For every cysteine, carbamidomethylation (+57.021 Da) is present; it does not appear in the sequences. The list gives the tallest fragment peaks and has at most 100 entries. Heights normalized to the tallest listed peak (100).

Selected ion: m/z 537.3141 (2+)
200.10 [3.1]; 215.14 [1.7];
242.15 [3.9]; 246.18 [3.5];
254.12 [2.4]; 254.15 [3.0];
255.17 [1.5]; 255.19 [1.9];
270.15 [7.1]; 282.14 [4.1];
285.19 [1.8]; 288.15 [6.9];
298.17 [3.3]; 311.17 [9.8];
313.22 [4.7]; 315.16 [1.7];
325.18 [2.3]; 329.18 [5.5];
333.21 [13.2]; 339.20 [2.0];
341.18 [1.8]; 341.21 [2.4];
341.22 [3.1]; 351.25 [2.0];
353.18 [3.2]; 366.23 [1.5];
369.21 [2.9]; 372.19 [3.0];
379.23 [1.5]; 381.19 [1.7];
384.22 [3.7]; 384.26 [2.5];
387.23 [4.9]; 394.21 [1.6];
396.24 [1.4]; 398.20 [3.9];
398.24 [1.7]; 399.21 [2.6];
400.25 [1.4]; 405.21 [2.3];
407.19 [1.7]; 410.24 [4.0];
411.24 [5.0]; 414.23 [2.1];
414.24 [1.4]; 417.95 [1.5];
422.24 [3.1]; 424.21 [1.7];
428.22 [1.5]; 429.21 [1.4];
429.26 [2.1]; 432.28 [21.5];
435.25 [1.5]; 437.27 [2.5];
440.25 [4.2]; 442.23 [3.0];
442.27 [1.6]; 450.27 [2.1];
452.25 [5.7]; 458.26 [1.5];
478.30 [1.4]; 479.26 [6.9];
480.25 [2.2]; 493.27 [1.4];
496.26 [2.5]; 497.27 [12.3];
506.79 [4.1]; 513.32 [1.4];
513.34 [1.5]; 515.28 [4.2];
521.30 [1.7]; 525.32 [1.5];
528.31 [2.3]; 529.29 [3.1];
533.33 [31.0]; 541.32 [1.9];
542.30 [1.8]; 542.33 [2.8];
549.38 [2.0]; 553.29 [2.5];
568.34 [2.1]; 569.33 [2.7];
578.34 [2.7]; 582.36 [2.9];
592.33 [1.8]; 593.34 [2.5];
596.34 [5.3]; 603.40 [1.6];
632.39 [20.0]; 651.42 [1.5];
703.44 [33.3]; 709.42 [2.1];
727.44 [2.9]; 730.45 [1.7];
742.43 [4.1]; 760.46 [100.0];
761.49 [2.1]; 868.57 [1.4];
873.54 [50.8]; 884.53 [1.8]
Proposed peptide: AELGAVTVSVK
How sure: 0.99
Not ruled out: none
PTMs: none; Theoretical neutral mass: 1072.6128 Da; Error: +0.8 ppm; Cleavages seen: 8 of 10; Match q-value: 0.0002; Protein's organism: Caulobacter vibrioides; Observed mass: 1072.614 Da; Termini: one end was not made by the enzyme
Interpreted peaks: 246.18 [y2], 329.18 [internal-GAVT], 333.21 [y3], 341.22 [internal-LGAV], 353.18 [b4-H2O], 424.21 [b5-H2O], 432.28 [y4], 437.27 [y9++], 442.23 [b5], 528.31 [prec-H2O++], 533.33 [y5], 632.39 [y6], 703.44 [y7], 760.46 [y8], 873.54 [y9]

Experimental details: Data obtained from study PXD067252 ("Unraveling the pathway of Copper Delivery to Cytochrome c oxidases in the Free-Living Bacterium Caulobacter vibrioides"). Sample: Caulobacter vibrioides NA1000. Proteins were digested with trypsin. The mass spectrometer was timsTOF Pro.